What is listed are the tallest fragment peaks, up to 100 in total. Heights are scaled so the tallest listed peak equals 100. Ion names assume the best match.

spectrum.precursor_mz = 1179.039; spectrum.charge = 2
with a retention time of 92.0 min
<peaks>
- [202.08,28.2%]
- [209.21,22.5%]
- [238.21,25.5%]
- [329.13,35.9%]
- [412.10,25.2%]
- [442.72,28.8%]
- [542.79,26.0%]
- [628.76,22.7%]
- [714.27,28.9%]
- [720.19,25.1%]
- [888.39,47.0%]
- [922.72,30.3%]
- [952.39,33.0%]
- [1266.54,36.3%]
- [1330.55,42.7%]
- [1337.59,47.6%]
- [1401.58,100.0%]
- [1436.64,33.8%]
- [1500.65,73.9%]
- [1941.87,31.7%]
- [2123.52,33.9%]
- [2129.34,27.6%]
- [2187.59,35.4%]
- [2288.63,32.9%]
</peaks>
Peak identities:
| m/z | ion |
|---|---|
| 952.39 | y8 |
| 1330.55 | y11 |
| 1401.58 | y12 |
| 1500.65 | y13 |
| 1941.87 | y17 |
| 888.39 | y8-CH4SO |
| 1266.54 | y11-CH4SO |
| 1337.59 | y12-CH4SO |
| 1436.64 | y13-CH4SO |
| 329.13 | int. PC[Carbamidomethyl]A |
Candidates:
  LTNSPC[Carbamidomethyl]ALVASQYGWSGNM[Oxidation]ER, highly likely, 90%
Modified residues: carbamidomethylation on C6 and oxidation on M19; Elemental formula: C99H153N29O34S2; Matched intensity: 55%; Cleavages seen: 5 of 20; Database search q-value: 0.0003; Precursor neutral mass: 2356.063 Da; Order not shown by the fragments: L1-S4, P5-L8, S11-Y13, G14-R21

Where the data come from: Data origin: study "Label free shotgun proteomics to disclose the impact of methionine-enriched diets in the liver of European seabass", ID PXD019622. Taxon: Dicentrarchus labrax. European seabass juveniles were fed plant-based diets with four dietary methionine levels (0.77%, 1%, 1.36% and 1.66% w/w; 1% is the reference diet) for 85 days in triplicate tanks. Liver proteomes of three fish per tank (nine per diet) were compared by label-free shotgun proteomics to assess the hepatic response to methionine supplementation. Conditions of this sample: material: liver; time: 85 days of feeding. Proteolysis: trypsin. Instrument = Q Exactive.